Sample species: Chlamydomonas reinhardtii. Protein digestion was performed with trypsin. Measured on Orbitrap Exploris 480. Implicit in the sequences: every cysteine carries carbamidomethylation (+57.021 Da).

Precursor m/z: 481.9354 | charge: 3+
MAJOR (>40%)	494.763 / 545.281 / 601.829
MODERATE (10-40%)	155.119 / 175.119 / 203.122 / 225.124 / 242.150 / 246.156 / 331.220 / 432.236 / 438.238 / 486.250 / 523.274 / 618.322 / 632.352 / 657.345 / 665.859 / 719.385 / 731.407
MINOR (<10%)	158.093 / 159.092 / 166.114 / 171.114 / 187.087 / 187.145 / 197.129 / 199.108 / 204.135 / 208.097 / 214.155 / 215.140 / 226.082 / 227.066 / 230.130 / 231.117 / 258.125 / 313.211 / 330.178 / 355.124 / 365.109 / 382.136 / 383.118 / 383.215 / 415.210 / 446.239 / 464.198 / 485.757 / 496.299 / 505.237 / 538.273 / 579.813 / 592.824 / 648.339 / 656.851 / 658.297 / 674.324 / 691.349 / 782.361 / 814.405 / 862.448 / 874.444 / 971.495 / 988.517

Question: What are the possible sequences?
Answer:
1. LQITPTVSTGDRR	confident

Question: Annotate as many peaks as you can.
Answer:
175.12,y1
331.22,y2
166.11,y2^2
691.35,y6
988.52,y9
494.76,y9^2
545.28,y10^2
601.83,y11^2
665.86,y12^2
242.15,b2
158.09,y1-NH3
313.21,y2-H2O
674.32,y6-NH3
874.44,y8-NH3
971.50,y9-NH3
485.76,y9-H2O^2
592.82,y11-H2O^2
656.85,y12-H2O^2
657.35,y12-NH3^2
225.12,b2-NH3
214.16,a2
171.11,internal TP-CO
187.15,internal IT-CO
197.13,internal IT-H2O
199.11,internal TP
215.14,internal IT

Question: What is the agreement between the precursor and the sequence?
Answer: m/z calculated: 481.9353. Resulting error: +0.2 ppm.

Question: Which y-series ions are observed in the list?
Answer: y1, y2, y6, y9, y10, y11 and y12.

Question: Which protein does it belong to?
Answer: Coenzyme F420 hydrogenase (CHLRE_11g468700v5, A0A2K3D865), residues 376 to 388.

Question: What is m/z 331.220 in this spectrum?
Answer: What appears at m/z 331.220 is y2, namely the last 2 residues (RR), charge 1+.